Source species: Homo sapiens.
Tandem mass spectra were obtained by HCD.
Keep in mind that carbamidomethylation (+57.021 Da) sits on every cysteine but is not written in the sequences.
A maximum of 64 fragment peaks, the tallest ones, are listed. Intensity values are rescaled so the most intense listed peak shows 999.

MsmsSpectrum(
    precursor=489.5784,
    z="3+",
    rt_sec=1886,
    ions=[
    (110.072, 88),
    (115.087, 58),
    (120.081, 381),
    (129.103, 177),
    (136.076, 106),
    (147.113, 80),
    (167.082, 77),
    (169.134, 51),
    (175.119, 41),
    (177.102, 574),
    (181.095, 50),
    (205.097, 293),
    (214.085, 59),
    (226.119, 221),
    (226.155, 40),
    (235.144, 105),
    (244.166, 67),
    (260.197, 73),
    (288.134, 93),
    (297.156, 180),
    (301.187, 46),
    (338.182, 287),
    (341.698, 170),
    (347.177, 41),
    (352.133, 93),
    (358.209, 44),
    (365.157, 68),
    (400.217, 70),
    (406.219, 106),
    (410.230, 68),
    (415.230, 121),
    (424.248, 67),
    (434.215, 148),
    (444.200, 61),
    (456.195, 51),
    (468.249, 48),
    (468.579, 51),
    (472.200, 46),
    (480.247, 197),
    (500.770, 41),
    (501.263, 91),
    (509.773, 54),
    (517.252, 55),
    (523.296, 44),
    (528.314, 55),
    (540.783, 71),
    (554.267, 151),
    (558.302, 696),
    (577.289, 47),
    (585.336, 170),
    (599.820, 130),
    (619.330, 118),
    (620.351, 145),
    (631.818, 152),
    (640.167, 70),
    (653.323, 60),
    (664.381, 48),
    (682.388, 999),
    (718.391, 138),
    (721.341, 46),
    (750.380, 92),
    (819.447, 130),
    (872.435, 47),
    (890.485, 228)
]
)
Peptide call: GFM(ox)PQAHPGLGGGPK [0.99]
Modified residues: oxidation on M3
Molecular formula: C65H99N19O18S
Theoretical neutral mass: 1465.7136 Da
Matched intensity: 68%
Backbone bonds with an ion: 13 of 14
Source protein: Transcription factor Gibbin (AHDC1, Q5TGY3)
Location: 1568-1582
Taxon: Homo sapiens
Observed mass: 1465.713 Da
Ion assignments:
imm(H): 110.07
imm(F): 120.08
y1-H2O: 129.10
y1: 147.11
a2: 177.10
b2: 205.10
internal PQ: 226.12
y2-H2O: 226.16
y2: 244.17
b3-CH4SO: 288.13
internal PQA: 297.16
y3: 301.19
y8 2+: 341.70
b3: 352.13
y4: 358.21
y9 2+: 410.23
y5: 415.23
internal PQAH: 434.22
p-CH4SO 3+: 468.25
p-CH4SO 3+ isotope: 468.58
y11-NH3 2+: 501.26
y11 2+: 509.77
y6: 528.31
y12 2+: 558.30
y7: 585.34
y13-CH4SO 2+: 599.82
y13 2+: 631.82
y8: 682.39
b7-CH4SO: 721.34
y9: 819.45
y10: 890.49